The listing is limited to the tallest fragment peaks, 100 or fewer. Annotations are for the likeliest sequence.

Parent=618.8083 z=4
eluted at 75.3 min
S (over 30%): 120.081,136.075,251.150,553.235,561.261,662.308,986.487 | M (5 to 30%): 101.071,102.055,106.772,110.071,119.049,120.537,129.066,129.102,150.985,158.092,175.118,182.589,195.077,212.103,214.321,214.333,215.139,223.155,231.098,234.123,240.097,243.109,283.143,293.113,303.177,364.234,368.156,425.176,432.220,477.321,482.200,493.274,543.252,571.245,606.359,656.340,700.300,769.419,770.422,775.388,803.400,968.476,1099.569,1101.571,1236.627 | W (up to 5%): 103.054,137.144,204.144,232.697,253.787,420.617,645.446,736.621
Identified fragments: {"imm(Q)": 101.071, "a1": 102.055, "imm(H)": 110.071, "imm(F)": 120.081, "imm(Y)": 136.075, "y1-NH3": 158.092, "y1": 175.118, "int. PN": 212.103, "int. LT": 215.139, "int. LH-CO": 223.155, "int. TE": 231.098, "b2-H2O": 240.097, "int. QN": 243.109, "int. LH": 251.150, "int. YE": 293.113, "y2": 303.177, "int. ILH": 364.234, "b3-H2O": 368.156, "y3": 432.220, "b4-H2O": 482.200, "int. EILH": 493.274, "y4-H2O": 543.252, "b5-H2O": 553.235, "y4": 561.261, "b5": 571.245, "y5": 662.308, "b6-H2O": 700.300, "y6": 775.388, "y8-H2O": 968.476, "y8": 986.487, "y9": 1099.569, "y10": 1236.627}
Sequence: EQQNAFYEILHLPNLTEEQR (very high)
Chemical formula: C109H166N30O36
Calculated monoisotopic mass: 2471.2081 Da
Precursor error: -1.6 ppm
Explained intensity: 80%
Backbone bonds with an ion: 10 of 19
Protein: Immunoglobulin G-binding protein A (spa, P38507)
Position in protein: 277-296
Precursor neutral mass: 2471.204 Da

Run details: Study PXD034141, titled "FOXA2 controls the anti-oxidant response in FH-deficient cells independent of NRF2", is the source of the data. The sample material stems from Mus musculus. The sample: strain: Fh1-/- clone 1 cell line; material: cells; genotype: Fh1 knockout; treatment: normal IgG pull-down; time: 48 hours culture; extract: RIME immunoprecipitation, on-bead tryptic digest. Digestion: trypsin. Instrument: Q Exactive HF (fragmentation by HCD).